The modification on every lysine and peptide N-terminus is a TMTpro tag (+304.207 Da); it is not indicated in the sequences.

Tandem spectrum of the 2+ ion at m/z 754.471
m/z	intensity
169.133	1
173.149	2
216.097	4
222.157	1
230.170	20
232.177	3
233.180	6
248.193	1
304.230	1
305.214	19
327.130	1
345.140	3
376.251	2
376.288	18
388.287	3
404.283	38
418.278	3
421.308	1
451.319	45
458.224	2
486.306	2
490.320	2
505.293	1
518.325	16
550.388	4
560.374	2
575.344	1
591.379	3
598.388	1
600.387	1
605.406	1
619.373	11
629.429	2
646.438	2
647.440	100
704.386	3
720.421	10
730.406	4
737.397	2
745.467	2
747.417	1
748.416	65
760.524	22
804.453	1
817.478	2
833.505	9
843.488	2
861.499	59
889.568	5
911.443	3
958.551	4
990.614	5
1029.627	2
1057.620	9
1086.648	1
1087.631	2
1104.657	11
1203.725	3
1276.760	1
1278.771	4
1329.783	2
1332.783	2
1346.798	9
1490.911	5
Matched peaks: 451.319 -> y1 +K | 550.388 -> y2 +V | 647.440 -> y3 +P | 760.524 -> y4 +L | 889.568 -> y5 +E | 990.614 -> y6 +T | 1104.657 -> y7 +N | 404.283 -> b1 +V | 518.325 -> b2 +N | 619.373 -> b3 +T | 748.416 -> b4 +E | 861.499 -> b5 +L | 958.551 -> b6 +P | 1057.620 -> b7 +V | 629.429 -> y3-H2O | 1086.648 -> y7-H2O | 1087.631 -> y7-NH3 | 730.406 -> b4-H2O | 843.488 -> b5-H2O | 376.288 -> a1 | 591.379 -> a3 | 720.421 -> a4 | 833.505 -> a5 | 1029.627 -> a7 | 745.467 -> parent-H2O²⁺ | 216.097 -> int. NT | 327.130 -> int. NTE-H2O | 345.140 -> int. NTE | 458.224 -> int. NTEL | 305.214 -> cleaved tag
Shortlist:
1) VNTELPVK [0.99]
PTMs: only the fixed ones; Elemental formula: C56[13C]14H120N12[15N]4O19; Monoisotopic mass: 1506.9267 Da; Organism: Mus musculus; Measured neutral mass: 1506.927 Da; Residues whose order the peaks leave open: none

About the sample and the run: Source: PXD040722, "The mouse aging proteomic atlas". Sample origin: Mus musculus. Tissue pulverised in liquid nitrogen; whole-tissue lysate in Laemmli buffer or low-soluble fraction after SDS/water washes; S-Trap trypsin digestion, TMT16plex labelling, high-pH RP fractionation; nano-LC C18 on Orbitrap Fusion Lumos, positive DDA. The sample: strain: C57BL/6J; genotype: wild type; mixed in run: ages 6, 15, 24 and 30 months. Proteolysis: trypsin. Instrument of acquisition: Orbitrap Fusion Lumos.